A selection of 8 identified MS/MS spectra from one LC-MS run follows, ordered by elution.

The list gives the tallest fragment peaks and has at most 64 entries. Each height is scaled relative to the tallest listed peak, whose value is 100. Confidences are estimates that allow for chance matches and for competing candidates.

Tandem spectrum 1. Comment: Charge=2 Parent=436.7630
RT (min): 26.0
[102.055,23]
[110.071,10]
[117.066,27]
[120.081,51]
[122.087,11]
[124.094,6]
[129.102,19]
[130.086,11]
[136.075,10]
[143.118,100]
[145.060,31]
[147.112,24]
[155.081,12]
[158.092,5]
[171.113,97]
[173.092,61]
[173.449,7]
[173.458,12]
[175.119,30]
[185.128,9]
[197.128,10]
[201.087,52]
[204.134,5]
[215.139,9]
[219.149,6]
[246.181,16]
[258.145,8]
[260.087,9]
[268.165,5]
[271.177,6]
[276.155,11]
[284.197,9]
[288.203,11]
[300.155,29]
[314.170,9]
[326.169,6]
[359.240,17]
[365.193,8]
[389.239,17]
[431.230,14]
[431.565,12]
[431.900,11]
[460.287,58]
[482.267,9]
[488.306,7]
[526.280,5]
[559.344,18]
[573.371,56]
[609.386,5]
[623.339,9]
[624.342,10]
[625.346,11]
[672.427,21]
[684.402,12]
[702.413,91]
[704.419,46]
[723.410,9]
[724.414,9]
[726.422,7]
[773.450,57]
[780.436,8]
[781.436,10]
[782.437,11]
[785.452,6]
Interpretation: VAELTALR
Match confidence: 99%
Fragment assignments:
175.119: y1+
288.203: y2+
359.240: y3+
460.287: y4+
573.371: y5+
702.413: y6+
773.450: y7+
171.113: b2+
300.155: b3+
158.092: y1-NH3+
271.177: y2-NH3+
684.402: y6-H2O+
143.118: a2+
155.081: int TA-H2O
173.092: int TA
185.128: int AL
197.128: int LT-H2O
201.087: int AE
215.139: int LT
314.170: int AEL
102.055: immonium E

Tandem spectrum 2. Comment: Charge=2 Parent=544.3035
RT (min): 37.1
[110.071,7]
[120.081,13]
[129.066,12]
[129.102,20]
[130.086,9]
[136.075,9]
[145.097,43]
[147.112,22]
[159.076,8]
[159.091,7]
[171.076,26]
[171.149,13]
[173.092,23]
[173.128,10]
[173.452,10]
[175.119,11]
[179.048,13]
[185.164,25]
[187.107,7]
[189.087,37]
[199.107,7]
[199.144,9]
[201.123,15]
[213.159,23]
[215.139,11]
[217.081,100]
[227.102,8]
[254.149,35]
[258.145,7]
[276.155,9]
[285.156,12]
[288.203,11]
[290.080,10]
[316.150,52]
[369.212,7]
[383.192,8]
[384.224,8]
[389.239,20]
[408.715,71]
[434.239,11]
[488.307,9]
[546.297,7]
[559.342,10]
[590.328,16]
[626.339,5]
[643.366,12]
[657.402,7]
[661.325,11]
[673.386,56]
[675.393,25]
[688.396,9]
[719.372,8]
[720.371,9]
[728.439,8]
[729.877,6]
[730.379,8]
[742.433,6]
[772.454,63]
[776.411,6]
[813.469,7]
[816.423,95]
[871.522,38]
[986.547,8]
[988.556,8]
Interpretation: TDVVNAVLEK
Match confidence: 99%
Fragment assignments:
147.112: y1+
276.155: y2+
389.239: y3+
488.307: y4+
559.342: y5+
673.386: y6+
772.454: y7+
871.522: y8+
986.547: y9+
217.081: b2+
316.150: b3+
129.102: y1-H2O+
130.086: y1-NH3+
258.145: y2-H2O+
189.087: a2+
285.156: int VNA
384.224: int VVNA
Further peaks fit a co-eluting peptide: ASIPEGVWTK, charge 2, m/z 544.29; its peaks: b2+ 159.076, b4+ 369.212, y3+ 434.239, y5+ 590.328, y6+ 719.372, y7+ 816.423

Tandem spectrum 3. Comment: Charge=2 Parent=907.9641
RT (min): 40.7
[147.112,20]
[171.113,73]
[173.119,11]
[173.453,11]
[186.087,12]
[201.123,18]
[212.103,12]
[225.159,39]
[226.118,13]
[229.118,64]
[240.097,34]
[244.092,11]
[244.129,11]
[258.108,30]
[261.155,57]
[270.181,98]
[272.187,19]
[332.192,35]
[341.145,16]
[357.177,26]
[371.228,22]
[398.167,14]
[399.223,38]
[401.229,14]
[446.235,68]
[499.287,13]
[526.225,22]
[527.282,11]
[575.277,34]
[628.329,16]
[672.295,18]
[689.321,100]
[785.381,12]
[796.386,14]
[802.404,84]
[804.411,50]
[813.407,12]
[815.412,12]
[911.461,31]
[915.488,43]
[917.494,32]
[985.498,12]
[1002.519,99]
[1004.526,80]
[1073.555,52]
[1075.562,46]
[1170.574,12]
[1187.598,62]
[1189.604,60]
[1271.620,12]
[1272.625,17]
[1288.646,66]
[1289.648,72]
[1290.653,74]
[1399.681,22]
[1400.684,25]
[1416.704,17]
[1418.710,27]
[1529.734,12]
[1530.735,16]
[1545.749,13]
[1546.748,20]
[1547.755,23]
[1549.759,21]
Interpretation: GLVEQTNASLLNENANK
Match confidence: 99%
Fragment assignments:
147.112: y1+
261.155: y2+
332.192: y3+
446.235: y4+
575.277: y5+
689.321: y6+
802.404: y7+
915.488: y8+
1002.519: y9+
1073.555: y10+
1187.598: y11+
1288.646: y12+
1416.704: y13+
1545.749: y14+
171.113: b2+
270.181: b3+
399.223: b4+
527.282: b5+
628.329: b6+
813.407: b8+
244.129: y2-NH3+
672.295: y6-NH3+
785.381: y7-NH3+
985.498: y9-NH3+
1170.574: y11-NH3+
1271.620: y12-NH3+
1399.681: y13-NH3+
796.386: b8-NH3+
371.228: a4+
499.287: a5+
186.087: int NA
201.123: int SL
229.118: int VE
240.097: int EQ-H2O
244.092: int NE
258.108: int EQ
357.177: int VEQ
1272.625: y12-NH3+ 13C
1289.648: y12+ 13C
1290.653: y12+ 13C2
1400.684: y13-NH3+ 13C
1546.748: y14+ 13C
1547.755: y14+ 13C2

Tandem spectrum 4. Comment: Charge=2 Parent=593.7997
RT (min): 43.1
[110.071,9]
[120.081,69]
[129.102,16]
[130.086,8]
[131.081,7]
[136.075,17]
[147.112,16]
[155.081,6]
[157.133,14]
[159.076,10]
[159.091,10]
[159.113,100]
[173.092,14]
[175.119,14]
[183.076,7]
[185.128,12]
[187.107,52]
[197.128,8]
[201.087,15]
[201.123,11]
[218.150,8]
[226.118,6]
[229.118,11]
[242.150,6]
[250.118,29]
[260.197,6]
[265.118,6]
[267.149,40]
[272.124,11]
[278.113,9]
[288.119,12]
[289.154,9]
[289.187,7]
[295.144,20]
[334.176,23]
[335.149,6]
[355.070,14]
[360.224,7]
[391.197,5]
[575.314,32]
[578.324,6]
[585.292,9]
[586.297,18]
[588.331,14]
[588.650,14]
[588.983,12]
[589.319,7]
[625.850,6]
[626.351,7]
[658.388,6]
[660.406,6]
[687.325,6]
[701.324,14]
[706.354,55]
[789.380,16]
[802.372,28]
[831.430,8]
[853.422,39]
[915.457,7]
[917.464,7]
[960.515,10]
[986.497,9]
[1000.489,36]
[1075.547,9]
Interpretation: SVFFMSQAAAK
Match confidence: 99%
Fragment assignments:
147.112: y1+
218.150: y2+
289.187: y3+
360.224: y4+
575.314: y6+
706.354: y7+
853.422: y8+
1000.489: y9+
187.107: b2+
334.176: b3+
129.102: y1-H2O+
130.086: y1-NH3+
201.123: y2-NH3+
159.113: a2+
585.292: prec-NH3++
267.149: int FF-CO
295.144: int FF
120.081: immonium F

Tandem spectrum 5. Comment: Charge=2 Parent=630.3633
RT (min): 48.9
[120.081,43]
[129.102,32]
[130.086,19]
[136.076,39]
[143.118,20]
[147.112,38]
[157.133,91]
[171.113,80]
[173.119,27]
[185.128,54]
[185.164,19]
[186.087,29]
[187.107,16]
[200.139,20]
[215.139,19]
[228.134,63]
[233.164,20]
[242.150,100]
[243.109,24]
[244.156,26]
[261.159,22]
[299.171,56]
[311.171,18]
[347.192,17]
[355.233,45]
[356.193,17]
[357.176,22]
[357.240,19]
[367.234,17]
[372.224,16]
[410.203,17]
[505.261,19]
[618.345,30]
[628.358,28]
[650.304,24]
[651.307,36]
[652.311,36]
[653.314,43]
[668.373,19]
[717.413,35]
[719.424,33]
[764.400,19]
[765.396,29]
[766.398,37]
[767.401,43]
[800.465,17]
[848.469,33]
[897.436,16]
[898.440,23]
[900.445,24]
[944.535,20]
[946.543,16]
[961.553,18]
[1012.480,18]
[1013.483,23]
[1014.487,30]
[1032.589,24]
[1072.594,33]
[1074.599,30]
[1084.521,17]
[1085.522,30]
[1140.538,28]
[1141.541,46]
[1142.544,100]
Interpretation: INALETVTIASK
Match confidence: 90%
Fragment assignments:
147.112: y1+
719.424: y7+
848.469: y8+
961.553: y9+
1032.589: y10+
228.134: b2+
299.171: b3+
129.102: y1-H2O+
130.086: y1-NH3+
944.535: y9-NH3+
200.139: a2+

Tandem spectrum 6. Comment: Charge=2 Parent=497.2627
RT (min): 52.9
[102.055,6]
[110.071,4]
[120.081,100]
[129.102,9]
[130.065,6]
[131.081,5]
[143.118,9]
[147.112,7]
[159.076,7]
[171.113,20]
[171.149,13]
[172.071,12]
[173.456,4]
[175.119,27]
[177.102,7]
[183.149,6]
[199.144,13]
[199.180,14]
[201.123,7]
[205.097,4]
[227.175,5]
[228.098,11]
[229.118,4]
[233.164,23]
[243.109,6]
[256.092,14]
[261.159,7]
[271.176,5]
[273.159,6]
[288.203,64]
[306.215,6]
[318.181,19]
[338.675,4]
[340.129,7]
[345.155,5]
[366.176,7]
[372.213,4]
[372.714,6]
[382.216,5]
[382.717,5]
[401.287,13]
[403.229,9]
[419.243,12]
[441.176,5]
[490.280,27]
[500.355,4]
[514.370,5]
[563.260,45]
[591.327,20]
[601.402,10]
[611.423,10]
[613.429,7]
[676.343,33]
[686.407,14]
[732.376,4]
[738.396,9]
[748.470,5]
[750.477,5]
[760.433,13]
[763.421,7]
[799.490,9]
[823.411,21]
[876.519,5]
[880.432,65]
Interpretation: IGFLC(+57.02)DIR
Match confidence: 99%
Fragment assignments:
175.119: y1+
288.203: y2+
403.229: y3+
563.260: y4+
676.343: y5+
338.675: y5++
823.411: y6+
880.432: y7+
171.113: b2+
318.181: b3+
271.176: y2-NH3+
143.118: a2+
177.102: int GF-CO
201.123: int DI-CO
205.097: int GF
229.118: int DI
233.164: int FL-CO
261.159: int FL
120.081: immonium F

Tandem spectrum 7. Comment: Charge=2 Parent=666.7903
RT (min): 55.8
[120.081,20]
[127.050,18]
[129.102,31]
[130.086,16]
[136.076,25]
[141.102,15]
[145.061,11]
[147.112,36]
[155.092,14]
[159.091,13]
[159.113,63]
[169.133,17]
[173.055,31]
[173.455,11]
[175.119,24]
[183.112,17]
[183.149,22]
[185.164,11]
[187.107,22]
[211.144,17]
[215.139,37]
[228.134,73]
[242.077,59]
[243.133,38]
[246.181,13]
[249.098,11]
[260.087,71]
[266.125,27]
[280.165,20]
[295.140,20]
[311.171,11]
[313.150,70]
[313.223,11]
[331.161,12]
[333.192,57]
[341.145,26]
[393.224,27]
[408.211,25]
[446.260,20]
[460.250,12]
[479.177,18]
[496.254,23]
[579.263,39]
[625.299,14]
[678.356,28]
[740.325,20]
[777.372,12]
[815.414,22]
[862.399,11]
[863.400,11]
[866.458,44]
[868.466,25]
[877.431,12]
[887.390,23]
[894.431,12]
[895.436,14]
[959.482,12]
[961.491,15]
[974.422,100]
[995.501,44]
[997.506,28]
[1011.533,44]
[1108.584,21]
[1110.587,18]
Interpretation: GDSVSFDEYWK
Match confidence: 99%
Fragment assignments:
147.112: y1+
333.192: y2+
496.254: y3+
625.299: y4+
740.325: y5+
887.390: y6+
974.422: y7+
173.055: b2+
260.087: b3+
129.102: y1-H2O+
130.086: y1-NH3+
242.077: b3-H2O+
341.145: b4-H2O+
145.061: a2+
479.177: int SFDE
120.081: immonium F
136.076: immonium Y
159.091: immonium W

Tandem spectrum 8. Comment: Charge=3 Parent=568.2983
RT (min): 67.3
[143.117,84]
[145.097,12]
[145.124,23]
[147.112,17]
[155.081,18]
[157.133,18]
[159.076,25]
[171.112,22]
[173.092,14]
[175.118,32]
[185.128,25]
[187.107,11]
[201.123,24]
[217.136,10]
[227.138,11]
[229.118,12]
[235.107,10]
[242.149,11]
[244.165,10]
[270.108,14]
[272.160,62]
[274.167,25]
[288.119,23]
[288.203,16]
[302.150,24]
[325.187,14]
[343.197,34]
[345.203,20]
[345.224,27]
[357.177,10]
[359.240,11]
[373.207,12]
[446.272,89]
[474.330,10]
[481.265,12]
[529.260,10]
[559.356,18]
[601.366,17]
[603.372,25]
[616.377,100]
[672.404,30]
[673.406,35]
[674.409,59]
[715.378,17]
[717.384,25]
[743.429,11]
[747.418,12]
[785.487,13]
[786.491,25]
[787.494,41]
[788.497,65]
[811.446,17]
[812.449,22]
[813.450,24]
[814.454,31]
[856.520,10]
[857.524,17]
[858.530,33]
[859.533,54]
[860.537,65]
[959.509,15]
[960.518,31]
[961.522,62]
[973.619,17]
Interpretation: ATDIQLAENMGITGLR
Match confidence: 99%
Fragment assignments:
175.118: y1+
288.203: y2+
345.224: y3+
446.272: y4+
559.356: y5+
616.377: y6+
747.418: y7+
173.092: b2+
288.119: b3+
529.260: b5+
155.081: b2-H2O+
270.108: b3-H2O+
145.097: a2+
272.160: int GIT
357.177: int DIQ

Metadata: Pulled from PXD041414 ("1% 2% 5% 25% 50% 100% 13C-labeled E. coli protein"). Sample from Escherichia coli. Digest: trypsin. Measured on Orbitrap Fusion (HCD).